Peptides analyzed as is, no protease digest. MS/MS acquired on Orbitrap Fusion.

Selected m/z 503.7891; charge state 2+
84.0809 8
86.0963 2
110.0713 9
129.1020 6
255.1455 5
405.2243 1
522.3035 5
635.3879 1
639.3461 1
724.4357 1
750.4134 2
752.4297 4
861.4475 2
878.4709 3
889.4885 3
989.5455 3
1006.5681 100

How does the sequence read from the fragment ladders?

For the precursor at m/z 503.7891 in charge state 2+, the neutral mass is 1005.564 Da.

y fragments, read from the C-terminus, starting with one water and one proton (19.018):
y2 255.1455: +236.1277 = a gap (could be H + V, in either order)
y? 522.3035: +267.1580 = a gap, left open
y? 635.3879: +113.0844 = L/I
y? 750.4134: +115.0255 = D
y? 878.4709: +128.0575 = Q
What is left from the last y ion to MH+: 128.10 = K

Here is the b series, read from the N-terminus and starting from a proton (1.007):
b? 639.3461: +638.3388 = a gap, left open
b? 752.4297: +113.0836 = L/I
b? 889.4885: +137.0588 = H
Delta (MH+ - H2O - last b): 99.07 = V

From b 639.3461, y 522.3035 and the neutral mass: 154.07 = a gap (could be G + P, in either order)

Result: KQDL<gap 154.07>LHV, incomplete where a mass is shown. I and L are not distinguished.

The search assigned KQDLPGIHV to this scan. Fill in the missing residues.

154.07 Da is PG, whose residues add up to 154.074.
Its calculated mass is 1005.561 Da, and the precursor gives 1005.564.

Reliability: very strong
Annotated peaks: Imm-K-NH3 84.0809, Imm-L/I 86.0963, Imm-H 110.0713, y(2) 255.1455, int(PGIH) 405.2243, y(5) 522.3035, y(6) 635.3879, b(6) 639.3461, a(7) 724.4357, y(7) 750.4134, b(7) 752.4297, y(8)-NH3 861.4475, y(8) 878.4709, b(8) 889.4885, precursor 1006.5681